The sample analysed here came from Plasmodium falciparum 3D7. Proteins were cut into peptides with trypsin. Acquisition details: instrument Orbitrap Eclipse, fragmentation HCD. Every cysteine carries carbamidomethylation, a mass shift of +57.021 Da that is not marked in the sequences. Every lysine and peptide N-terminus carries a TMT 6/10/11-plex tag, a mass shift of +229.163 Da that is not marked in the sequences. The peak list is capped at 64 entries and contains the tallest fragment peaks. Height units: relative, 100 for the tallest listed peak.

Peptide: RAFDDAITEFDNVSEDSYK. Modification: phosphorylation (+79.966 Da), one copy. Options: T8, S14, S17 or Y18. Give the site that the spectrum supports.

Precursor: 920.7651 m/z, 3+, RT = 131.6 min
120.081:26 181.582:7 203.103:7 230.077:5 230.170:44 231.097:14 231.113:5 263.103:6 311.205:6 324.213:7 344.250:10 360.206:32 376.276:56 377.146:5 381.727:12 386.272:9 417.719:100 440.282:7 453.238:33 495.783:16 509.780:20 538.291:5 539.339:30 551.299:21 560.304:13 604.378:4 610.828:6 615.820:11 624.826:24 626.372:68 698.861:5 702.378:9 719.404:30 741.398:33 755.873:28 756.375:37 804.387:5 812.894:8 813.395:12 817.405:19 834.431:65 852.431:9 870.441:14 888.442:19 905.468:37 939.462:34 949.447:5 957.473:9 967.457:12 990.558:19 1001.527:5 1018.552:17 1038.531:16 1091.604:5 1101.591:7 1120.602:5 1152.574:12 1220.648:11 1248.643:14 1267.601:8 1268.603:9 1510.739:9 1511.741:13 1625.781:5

Modification site S14, peptide RAFDDAITEFDNVS(+79.97)EDSYK. For y3 at 626.372, y4 at 741.398 and y5 at 870.441, S14 gives a match and placement on S17 gives none. On the basis of y2 at 539.339, y3 at 626.372 and y4 at 741.398, the site that fits is S14, not Y18. Compatible with b9++ at 624.826, b11++ at 755.873 and b9 at 1248.643: S14. Not compatible: T8.

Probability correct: 0.99
Assigned peaks: 376.276 is y1; 539.339 is y2; 626.372 is y3; 741.398 is y4; 870.441 is y5; 386.272 is b1; 604.378 is b3; 719.404 is b4; 360.206 is b4++; 834.431 is b5; 417.719 is b5++; 905.468 is b6; 453.238 is b6++; 1018.552 is b7; 509.780 is b7++; 560.304 is b8++; 1248.643 is b9; 624.826 is b9++; 1510.739 is b11; 755.873 is b11++; 812.894 is b12++; 852.431 is y5-H2O; 939.462 is y6-H3PO4; 1038.531 is y7-H3PO4; 1152.574 is y8-H3PO4; 1267.601 is y9-H3PO4; 440.282 is b2-NH3; 702.378 is b4-NH3; 817.405 is b5-NH3; 888.442 is b6-NH3; 1001.527 is b7-NH3; 1101.591 is b8-H2O; 551.299 is b8-H2O++; 615.820 is b9-H2O++; 804.387 is b12-NH3++; 990.558 is a7; 1220.648 is a9; 203.103 is int. TE-CO; 230.077 is int. DN; 231.097 is int. TE; 263.103 is int. FD; 377.146 is int. FDN; 120.081 is immonium F; 230.170 is tag ion; 756.375 is b11++ 13C; 813.395 is b12++ 13C; 1268.603 is y9-H3PO4 13C; 1511.741 is b11 13C